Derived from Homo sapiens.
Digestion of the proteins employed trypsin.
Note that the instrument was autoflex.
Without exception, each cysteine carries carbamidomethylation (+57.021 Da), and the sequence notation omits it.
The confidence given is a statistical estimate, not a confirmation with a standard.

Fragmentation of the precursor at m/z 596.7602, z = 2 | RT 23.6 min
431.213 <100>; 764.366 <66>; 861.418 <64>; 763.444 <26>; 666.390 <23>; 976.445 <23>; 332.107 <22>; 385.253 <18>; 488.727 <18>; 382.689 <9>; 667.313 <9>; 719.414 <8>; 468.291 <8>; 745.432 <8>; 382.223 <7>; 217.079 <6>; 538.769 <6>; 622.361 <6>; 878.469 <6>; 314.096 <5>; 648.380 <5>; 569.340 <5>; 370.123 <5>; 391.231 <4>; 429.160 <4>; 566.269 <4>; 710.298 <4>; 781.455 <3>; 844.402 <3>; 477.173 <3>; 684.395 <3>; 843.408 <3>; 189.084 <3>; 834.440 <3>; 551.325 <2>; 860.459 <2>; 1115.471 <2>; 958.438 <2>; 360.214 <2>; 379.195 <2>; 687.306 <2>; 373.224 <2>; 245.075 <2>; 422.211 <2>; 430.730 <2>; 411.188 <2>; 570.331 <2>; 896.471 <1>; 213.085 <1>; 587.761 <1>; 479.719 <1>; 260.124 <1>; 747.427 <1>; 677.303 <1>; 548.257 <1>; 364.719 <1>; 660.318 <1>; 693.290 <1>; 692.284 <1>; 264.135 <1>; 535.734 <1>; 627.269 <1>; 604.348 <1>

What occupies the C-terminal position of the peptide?
Arginine, written R.

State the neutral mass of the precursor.
1191.506 Da, obtained as 2 × (m/z − 1.00728).

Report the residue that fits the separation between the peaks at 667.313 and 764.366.
Spacing 97.053 -> proline (P), residue mass 97.053.

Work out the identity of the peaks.
385.253 y3 +PIR, 566.269 y4 +T(ph), 667.313 y5 +T, 764.366 y6 +P, 382.689 y6^2, 861.418 y7 +P, 431.213 y7^2, 976.445 y8 +D, 488.727 y8^2, 217.079 b2 +SE, 332.107 b3 +D, 429.160 b4 +P, 468.291 y4-H3PO4, 548.257 y4-H2O, 569.340 y5-H3PO4, 666.390 y6-H3PO4, 763.444 y7-H3PO4, 843.408 y7-H2O, 382.223 y7-H3PO4^2, 422.211 y7-H2O^2, 878.469 y8-H3PO4, 958.438 y8-H2O, 479.719 y8-H2O^2, 314.096 b3-H2O, 710.298 b7-H3PO4, 189.084 a2, 587.761 p-H2O^2, 213.085 int DP, 245.075 int ED, 411.188 int DPPT, 477.173 int PPTT(ph), 687.306 int PPTT(ph)PI

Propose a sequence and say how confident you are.
- SEDPPTT(ph)PIR	0.99

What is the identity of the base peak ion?
m/z 431.213 is labelled y7^2, which refers to the last 7 residues (PPTTPIR), charge 2+.